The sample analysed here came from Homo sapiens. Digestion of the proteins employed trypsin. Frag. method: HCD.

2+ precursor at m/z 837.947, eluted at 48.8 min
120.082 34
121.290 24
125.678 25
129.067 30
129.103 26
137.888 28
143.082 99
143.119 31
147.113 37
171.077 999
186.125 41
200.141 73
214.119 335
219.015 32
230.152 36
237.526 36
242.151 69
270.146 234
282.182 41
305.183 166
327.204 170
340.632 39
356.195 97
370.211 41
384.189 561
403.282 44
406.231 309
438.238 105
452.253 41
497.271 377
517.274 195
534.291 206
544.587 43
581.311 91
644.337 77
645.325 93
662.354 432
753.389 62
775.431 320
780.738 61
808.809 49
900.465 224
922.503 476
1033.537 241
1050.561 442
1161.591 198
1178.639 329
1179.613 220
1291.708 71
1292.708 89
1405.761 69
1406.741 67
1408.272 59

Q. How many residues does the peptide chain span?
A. The peptide is 14 residues long.

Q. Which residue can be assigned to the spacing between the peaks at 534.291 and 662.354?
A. Peak-to-peak difference 128.063; matches glutamine (Q), residue mass 128.059.

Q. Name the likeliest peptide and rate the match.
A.
1. [Acetyl]-QVNLQQFIQQTGTK (prob. 0.99)

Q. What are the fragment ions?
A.
imm. F: 120.082
y1-18: 129.103
a1: 143.082
y1: 147.113
b1: 171.077
int. VN-28: 186.125
int. VN: 214.119
y2-18: 230.152
a2: 242.151
b2: 270.146
y3: 305.183
int. VNL: 327.204
a3: 356.195
int. LQQ: 370.211
b3: 384.189
y4: 406.231
b4: 497.271
y9-17^2: 517.274
y5: 534.291
y6-18: 644.337
y6-17: 645.325
y6: 662.354
b6: 753.389
y7: 775.431
b7: 900.465
y8: 922.503
y9-17: 1033.537
y9: 1050.561
y10-17: 1161.591
y11: 1291.708
y11 isotope: 1292.708
y12: 1405.761

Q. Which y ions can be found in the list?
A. y1, y3, y4, y5, y6, y7, y8, y9, y11 and y12.

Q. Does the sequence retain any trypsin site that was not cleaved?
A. Zero missed sites.

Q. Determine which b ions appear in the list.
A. b1, b2, b3, b4, b6 and b7.